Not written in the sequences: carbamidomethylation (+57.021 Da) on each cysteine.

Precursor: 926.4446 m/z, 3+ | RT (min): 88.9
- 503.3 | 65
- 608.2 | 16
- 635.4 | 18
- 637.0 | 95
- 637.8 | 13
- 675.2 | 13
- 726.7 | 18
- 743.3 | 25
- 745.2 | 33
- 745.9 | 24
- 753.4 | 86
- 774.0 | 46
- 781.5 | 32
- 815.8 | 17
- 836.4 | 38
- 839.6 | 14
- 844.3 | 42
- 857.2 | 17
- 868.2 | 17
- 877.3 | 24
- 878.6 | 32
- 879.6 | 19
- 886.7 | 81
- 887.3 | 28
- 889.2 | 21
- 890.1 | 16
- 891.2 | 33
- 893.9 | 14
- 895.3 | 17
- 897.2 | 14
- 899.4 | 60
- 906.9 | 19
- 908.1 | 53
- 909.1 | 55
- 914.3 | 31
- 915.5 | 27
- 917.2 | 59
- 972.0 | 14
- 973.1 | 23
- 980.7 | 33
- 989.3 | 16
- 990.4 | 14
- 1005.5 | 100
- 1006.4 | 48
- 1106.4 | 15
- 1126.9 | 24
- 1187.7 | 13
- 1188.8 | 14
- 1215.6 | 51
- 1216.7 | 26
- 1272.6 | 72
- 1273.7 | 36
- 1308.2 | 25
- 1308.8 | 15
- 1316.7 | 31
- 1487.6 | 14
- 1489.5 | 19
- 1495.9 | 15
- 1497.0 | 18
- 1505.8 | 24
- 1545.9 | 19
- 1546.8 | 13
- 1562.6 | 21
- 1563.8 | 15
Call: M[Oxidation]ALDDLCGLTGENVGPLPGYLEEAVK
Confidence in the match: probable, 90%
Modifications: oxidation on M1
Theoretical neutral mass: 2776.3299 Da
Mass error: -6.5 ppm
Cleavages seen: 7 of 25
Precursor neutral mass: 2776.312 Da
Order not fixed by the main ion series: M1-L6, G8-T10, G11-E12, N13-V14, P16-L17, P18-K26
Peak assignments: 503.3 = y9^2+ or b9^2+, 637.0 = y12^2+, 675.2 = b6, 743.3 = y14^2+, 753.4 = b14^2+, 836.4 = y16^2+, 886.7 = b17^2+ or y17^2+, 972.0 = y19^2+, 1005.5 = y9, 1006.4 = y9 isotope, 1106.4 = b10, 1215.6 = y11, 1216.7 = y11 isotope, 1272.6 = y12, 1273.7 = y12 isotope, 1487.6 = b14-18, 1562.6 = b15, 1563.8 = b15 isotope

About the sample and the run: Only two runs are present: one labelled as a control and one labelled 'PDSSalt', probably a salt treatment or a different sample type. The proteins underwent trypsin digestion. Fragmentation by CID. Fragment masses are of low resolution, good to about 0.5 m/z.